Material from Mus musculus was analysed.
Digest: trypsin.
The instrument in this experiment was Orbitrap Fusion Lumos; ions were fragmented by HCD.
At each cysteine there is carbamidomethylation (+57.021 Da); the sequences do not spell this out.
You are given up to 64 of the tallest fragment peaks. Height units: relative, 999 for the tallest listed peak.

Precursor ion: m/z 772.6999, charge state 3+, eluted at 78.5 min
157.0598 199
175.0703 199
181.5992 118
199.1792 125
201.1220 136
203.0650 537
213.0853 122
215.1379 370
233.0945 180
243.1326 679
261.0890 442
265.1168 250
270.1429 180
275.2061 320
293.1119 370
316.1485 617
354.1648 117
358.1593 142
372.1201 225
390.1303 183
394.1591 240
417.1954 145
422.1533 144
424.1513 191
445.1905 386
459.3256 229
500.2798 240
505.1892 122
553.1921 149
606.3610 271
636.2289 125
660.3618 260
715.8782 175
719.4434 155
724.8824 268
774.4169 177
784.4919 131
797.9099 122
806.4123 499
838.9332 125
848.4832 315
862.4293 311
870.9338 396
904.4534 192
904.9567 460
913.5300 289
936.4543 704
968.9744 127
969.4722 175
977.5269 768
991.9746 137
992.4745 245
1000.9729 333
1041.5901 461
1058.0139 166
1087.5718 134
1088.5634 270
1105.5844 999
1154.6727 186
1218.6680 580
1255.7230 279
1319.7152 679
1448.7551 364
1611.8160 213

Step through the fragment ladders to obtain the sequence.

Precursor neutral mass is 2315.078 Da (m/z 772.6999, charge state 3+).

y series, reading in from the C-terminus, initial value water plus a proton (19.018):
y2 275.2061: +256.1883 = a gap consistent with K + K
y4 459.3256: +184.1195 = a gap that fits A + L/I (order open)
y5 606.3610: +147.0354 = M(+15.99)
y6 719.4434: +113.0824 = L/I
y7 848.4832: +129.0398 = E
y8 977.5269: +129.0437 = E
y9 1105.5844: +128.0575 = Q
y10 1218.6680: +113.0836 = L/I
y11 1319.7152: +101.0472 = T
y12 1448.7551: +129.0399 = E
y13 1611.8160: +163.0609 = Y
From the last y ion to the intact peptide (MH+): 704.27 = residues not identified by this step

b series, read from the N-terminus, beginning at a proton (1.007):
b2 203.0650: +202.0577 = a gap that fits A + M, or D + S (order open)
b3 316.1485: +113.0835 = L/I
b4 445.1905: +129.0420 = E

Across the two ladders, b 445.1905 to the complement of y 1611.8160: 260.09 = a gap that fits E + M (order open)

So far the sequence reads [202.0577 Da]LE[260.09 Da]YETLQEELM(+15.99)[184.1195 Da][256.1883 Da], with masses in place of the unread parts. Each L may be isoleucine.

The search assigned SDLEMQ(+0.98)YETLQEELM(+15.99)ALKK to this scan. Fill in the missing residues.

202.0577 = SD (calculated 202.059)
260.09 = MQ(+0.98) (calculated 260.083)
184.1195 = AL (calculated 184.121)
256.1883 = KK (calculated 256.190)
Calculated mass 2315.091 Da; observed 2315.078 Da.

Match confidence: near certain
Fragment ions: 1105.5844 [y9], 977.5269 [y8], 936.4543 [y15++], 243.1326 [internal-LE], 1319.7152 [y11], 316.1485 [b3], 1218.6680 [y10], 203.0650 [b2], 806.4123 [y13++], 1041.5901 [y9-CH4SO], 261.0890 [internal-EM], 870.9338 [y14++], 445.1905 [b4], 215.1379 [internal-TL], 293.1119 [internal-Q(+0.98)Y], 1448.7551 [y12], 1000.9729 [y16++], 275.2061 [y2], 848.4832 [y7], 913.5300 [y8-CH4SO], 1255.7230 [y11-CH4SO], 606.3610 [y5], 1088.5634 [y9-NH3], 724.8824 [y12++], 660.3618 [y11++], 265.1168 [internal-Q(+0.98)Y-CO], 992.4745 [y16-H2O++ 13C], 394.1591 [internal-YET], 459.3256 [y4], 372.1201 [internal-EMQ(+0.98)-H2O], 1611.8160 [y13], 175.0703 [a2], 904.4534 [y15-CH4SO++], 424.1513 [internal-MQ(+0.98)Y], 1154.6727 [y10-CH4SO], 390.1303 [internal-EMQ(+0.98)], 233.0945 [internal-EM-CO], 774.4169 [y13-CH4SO++], 715.8782 [y12-H2O++], 969.4722 [y16-CH4SO++ 13C], 719.4434 [y6], 553.1921 [internal-EMQ(+0.98)Y], 417.1954 [a4], 422.1533 [internal-Q(+0.98)YE], 358.1593 [internal-DLE], 991.9746 [y16-H2O++], 1087.5718 [y9-H2O], 784.4919 [y7-CH4SO], 968.9744 [y16-CH4SO++], 838.9332 [y14-CH4SO++]